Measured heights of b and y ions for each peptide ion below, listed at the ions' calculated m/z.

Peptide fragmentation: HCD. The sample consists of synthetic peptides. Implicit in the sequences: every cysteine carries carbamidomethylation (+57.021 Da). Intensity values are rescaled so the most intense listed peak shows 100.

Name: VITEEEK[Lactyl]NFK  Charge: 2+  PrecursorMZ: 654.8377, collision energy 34
147.113 = 6 y1
213.160 = 28 b2
294.181 = 7 y2
314.207 = 5 b3
408.224 = 19 y3
443.250 = 1 b4
548.761 = 1 y8++
608.340 = 18 y4
737.383 = 18 y5
866.425 = 35 y6
995.468 = 22 y7
1096.516 = 100 y8
1209.600 = 6 y9

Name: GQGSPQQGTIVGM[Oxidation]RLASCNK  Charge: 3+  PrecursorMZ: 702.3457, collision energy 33
147.113 = 6 y1
186.087 = 54 b2
243.109 = 18 b3
261.156 = 8 y2
330.141 = 13 b4
421.186 = 5 y3
508.218 = 14 y4
526.752 = 6 y9++
576.287 = 8 y10++
579.255 = 2 y5
632.829 = 4 y11++
683.352 = 6 y12++
692.340 = 2 y6
711.863 = 31 y13++
775.893 = 40 y14++
799.409 = 13 b16++
839.922 = 14 y15++
848.441 = 9 y7
888.448 = 100 y16++
931.964 = 10 y17++
960.475 = 40 y18++
1052.498 = 15 y9
1151.566 = 6 y10
1422.719 = 3 y13

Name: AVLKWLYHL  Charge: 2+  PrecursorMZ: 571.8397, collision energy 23
132.102 = 40 y1
171.113 = 28 b2
269.161 = 40 y2
284.197 = 15 b3
412.292 = 13 b4
430.245 = 19 y6++
432.224 = 18 y3
486.787 = 67 y7++
506.292 = 100 b8++
536.321 = 10 y8++
545.308 = 9 y4
711.455 = 19 b6
731.388 = 62 y5
859.482 = 35 y6
874.519 = 51 b7
972.567 = 38 y7

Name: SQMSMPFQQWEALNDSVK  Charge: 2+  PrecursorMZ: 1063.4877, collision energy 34
147.113 = 40 y1
216.098 = 100 b2
246.181 = 35 y2
333.213 = 15 y3
347.138 = 18 b3
434.170 = 13 b4
562.283 = 12 y5
659.325 = 11 y11++
675.367 = 13 y6
746.404 = 25 y7
875.447 = 12 y8
1061.526 = 14 y9
1561.765 = 27 y13

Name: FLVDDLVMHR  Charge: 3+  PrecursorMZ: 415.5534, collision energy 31
175.119 = 24 y1
222.113 = 3 y3++
261.160 = 20 b2
271.647 = 3 y4++
312.178 = 21 y2
328.189 = 9 y5++
360.228 = 2 b3
385.703 = 8 y6++
443.218 = 100 y3
475.255 = 1 b4
492.750 = 17 y8++
542.287 = 51 y4
549.292 = 4 y9++
590.282 = 4 b5
655.371 = 18 y5
770.398 = 23 y6
885.425 = 41 y7
984.493 = 3 y8